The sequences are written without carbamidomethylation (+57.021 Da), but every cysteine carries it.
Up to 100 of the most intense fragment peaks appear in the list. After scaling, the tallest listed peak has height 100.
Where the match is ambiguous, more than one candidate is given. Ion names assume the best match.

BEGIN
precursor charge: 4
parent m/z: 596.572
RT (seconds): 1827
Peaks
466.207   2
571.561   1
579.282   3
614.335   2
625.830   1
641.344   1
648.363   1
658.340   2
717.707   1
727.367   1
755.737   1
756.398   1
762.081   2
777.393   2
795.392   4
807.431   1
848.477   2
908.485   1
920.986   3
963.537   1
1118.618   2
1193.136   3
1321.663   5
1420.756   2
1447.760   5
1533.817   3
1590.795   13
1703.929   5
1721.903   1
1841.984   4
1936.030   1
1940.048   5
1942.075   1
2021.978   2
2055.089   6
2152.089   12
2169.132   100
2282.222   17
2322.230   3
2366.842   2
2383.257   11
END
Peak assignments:
* 658.340 = y5
* 795.392 = y6 +H
* 908.485 = y7 +I
* 625.830 = y10^2+ +DQV
* 1321.663 = y11 +A
* 1420.756 = y12 +V
* 1533.817 = y13 +L
* 1703.929 = y15 +IG
* 920.986 = y16^2+ +H
* 614.335 = y16^3+
* 1940.048 = y17 +V
* 2055.089 = y18 +D
* 2169.132 = y19 +N
* 2282.222 = y20 +L
* 963.537 = b9
* 777.393 = y6-18
* 2152.089 = y19-17
* 2383.257 = precursor
* 466.207 = internal-NDVH
Assignment: TLNDVHIGLVADQVIHTHWSK, confident
Modifications: none | Formula: C107H167N31O31 | Calculated monoisotopic mass: 2382.2444 Da | Explained intensity: 77% | Bonds covered: 13 of 20 | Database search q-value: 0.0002 | Order taken from the database: I7-G8, D12-V14, T17-K21

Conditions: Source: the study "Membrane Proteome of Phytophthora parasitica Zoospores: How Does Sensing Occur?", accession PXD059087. Organism: Phytophthora nicotianae. The study asks which membrane proteins of Phytophthora parasitica zoospores could mediate environmental sensing, and whether they are polarized between flagella and cell body. Flagella and cell bodies were separated by vortexing, enriched for membrane proteins, gel-fractionated into bands and analysed by label-free LC-MS/MS in four biological replicates per fraction. Sample conditions: material: zoospore flagella membrane fraction; time: zoospore stage; medium: V8 liquid medium, then 2% water agar for 7 days, zoospores released in water; extract: membrane-enriched (Mem-PER), SDS-PAGE gel band in-gel tryptic digest. Digest: trypsin. Spectra from timsTOF Pro.